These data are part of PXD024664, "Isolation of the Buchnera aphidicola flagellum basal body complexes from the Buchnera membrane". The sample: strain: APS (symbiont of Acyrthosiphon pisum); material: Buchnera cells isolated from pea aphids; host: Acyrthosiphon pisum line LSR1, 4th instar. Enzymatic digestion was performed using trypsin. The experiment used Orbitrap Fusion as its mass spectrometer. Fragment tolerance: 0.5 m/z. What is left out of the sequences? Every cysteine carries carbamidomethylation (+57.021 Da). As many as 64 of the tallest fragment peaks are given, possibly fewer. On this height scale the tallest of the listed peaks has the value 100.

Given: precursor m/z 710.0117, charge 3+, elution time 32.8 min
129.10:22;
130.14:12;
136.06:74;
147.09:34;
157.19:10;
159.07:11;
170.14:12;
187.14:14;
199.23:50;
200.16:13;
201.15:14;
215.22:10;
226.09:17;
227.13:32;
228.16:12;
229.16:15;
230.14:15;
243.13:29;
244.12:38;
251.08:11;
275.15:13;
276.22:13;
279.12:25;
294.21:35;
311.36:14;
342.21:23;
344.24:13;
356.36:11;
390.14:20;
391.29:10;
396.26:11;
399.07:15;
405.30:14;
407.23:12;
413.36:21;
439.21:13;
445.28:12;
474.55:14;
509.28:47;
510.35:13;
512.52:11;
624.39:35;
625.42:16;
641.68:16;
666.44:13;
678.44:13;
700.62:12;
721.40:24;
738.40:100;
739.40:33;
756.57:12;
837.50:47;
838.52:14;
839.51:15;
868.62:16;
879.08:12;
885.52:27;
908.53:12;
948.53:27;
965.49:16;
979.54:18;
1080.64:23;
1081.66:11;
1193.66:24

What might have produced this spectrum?
  LLNQTSVEYDQVNDSQFK: 0.99

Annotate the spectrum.
147.09	y1+
294.21	y2+
509.28	y4+
624.39	y5+
738.40	y6+
837.50	y7+
965.49	y8+
1080.64	y9+
227.13	b2+
756.57	b7+
885.52	b8+
129.10	y1-H2O+
405.30	y3-NH3+
721.40	y6-NH3+
948.53	y8-NH3+
199.23	a2+
136.06	imm(Y)
510.35	y4+ isotope
625.42	y5+ isotope
739.40	y6+ isotope
838.52	y7+ isotope
1081.66	y9+ isotope

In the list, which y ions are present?
y1, y2, y4, y5, y6, y7, y8 and y9.

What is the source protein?
Flagellar M-ring protein (fliF, P57175), residues 222 to 239.

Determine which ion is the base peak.
Peak m/z 738.40 -> y6+: the last 6 residues (NDSQFK), charge 1+.

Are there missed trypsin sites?
There are none.